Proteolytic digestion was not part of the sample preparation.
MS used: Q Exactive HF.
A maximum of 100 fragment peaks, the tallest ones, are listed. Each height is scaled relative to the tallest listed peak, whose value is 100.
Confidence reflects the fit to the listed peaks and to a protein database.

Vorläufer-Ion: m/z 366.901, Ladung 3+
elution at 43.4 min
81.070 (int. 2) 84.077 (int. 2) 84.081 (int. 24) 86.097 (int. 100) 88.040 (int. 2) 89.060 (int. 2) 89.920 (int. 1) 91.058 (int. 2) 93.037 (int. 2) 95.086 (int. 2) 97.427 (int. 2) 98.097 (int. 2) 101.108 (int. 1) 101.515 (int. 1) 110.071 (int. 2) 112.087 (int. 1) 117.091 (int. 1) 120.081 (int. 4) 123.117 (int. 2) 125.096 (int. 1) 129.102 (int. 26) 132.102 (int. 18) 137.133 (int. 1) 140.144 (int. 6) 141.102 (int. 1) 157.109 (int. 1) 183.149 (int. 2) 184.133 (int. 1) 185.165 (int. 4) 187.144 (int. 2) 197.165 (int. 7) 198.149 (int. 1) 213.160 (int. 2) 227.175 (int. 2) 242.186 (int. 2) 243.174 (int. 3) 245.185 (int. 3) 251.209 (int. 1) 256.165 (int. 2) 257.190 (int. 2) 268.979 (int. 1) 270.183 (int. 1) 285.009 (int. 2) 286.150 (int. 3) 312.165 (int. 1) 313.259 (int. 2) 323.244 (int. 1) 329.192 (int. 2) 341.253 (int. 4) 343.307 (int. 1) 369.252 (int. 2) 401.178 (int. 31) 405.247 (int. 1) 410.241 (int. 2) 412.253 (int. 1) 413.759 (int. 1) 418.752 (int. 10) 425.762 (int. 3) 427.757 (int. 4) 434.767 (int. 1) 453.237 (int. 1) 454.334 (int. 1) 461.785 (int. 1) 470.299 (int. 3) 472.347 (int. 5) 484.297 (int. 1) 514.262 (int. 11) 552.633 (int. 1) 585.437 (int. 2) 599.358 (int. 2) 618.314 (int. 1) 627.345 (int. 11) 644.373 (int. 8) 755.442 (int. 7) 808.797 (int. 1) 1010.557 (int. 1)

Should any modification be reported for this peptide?
No, nothing to report.

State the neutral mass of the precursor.
Evaluating 3 × (m/z − 1.00728) gives 1097.681 Da.

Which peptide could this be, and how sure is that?
- REDLIKVLL, very strong, 99%

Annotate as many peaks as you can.
mz,ion
86.097,immonium L/I
401.178,b3
84.081,immonium K-NH3
132.102,y1
627.345,b5
514.262,b4
418.752,b7-H2O^2+
755.442,b6
472.347,y4
427.757,b7^2+
185.165,int(VL-CO)
341.253,y6-NH3^2+
245.185,y2
286.150,b2
470.299,int(DLIK)
213.160,int(VL)
242.186,int(IK)
88.040,immonium D
585.437,y5
227.175,y2-H2O
112.087,immonium R-NH3
101.108,immonium K
484.297,b8^2+